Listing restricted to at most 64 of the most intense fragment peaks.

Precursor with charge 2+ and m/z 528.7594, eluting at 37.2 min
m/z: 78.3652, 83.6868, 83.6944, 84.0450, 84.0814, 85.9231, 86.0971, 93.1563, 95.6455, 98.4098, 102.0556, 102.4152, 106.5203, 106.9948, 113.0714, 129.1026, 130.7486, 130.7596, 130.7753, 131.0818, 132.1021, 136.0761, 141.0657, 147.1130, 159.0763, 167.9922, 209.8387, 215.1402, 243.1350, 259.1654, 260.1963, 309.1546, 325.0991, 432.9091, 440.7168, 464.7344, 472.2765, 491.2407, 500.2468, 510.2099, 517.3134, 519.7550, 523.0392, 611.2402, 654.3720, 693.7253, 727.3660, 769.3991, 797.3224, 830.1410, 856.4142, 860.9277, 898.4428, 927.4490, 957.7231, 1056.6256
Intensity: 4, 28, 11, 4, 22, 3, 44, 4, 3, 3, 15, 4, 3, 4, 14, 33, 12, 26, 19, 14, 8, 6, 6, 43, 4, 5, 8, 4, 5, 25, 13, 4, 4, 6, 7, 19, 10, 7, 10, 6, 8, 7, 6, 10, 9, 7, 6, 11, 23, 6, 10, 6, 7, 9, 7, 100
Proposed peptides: {"GTEDHAWIK": 0.99}
Modifications: none; Calculated monoisotopic mass: 1055.5036 Da; Error: +0.6 ppm; Bond coverage: 8 of 8; Protein: Cytokine-like nuclear factor N-PAC (GLYR1, Q49A26)
Annotation:
mz,ion
84.0450,Imm-E-H2O
84.0814,Imm-K-NH3
86.0971,Imm-L/I
102.0556,Imm-E
129.1026,y1-H2O
131.0818,a2
141.0657,b2-H2O
147.1130,y1
159.0763,b2
260.1963,y2
440.7168,y7-H2O²⁺
491.2407,y8-H2O²⁺
500.2468,y8²⁺
510.2099,int(DHAW)
517.3134,y4
519.7550,precursor-H2O²⁺
611.2402,b6
654.3720,y5
769.3991,y6
797.3224,b7
898.4428,y7

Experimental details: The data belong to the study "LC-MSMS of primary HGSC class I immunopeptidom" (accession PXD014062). The sample derives from Homo sapiens. Sample conditions: material: ovarian tumor tissue; clinical group: high-grade serous ovarian carcinoma; extract: MHC class I immunoprecipitated peptides (W6/32). The peptides were measured without protease digestion. The peptides were measured on Q Exactive HF.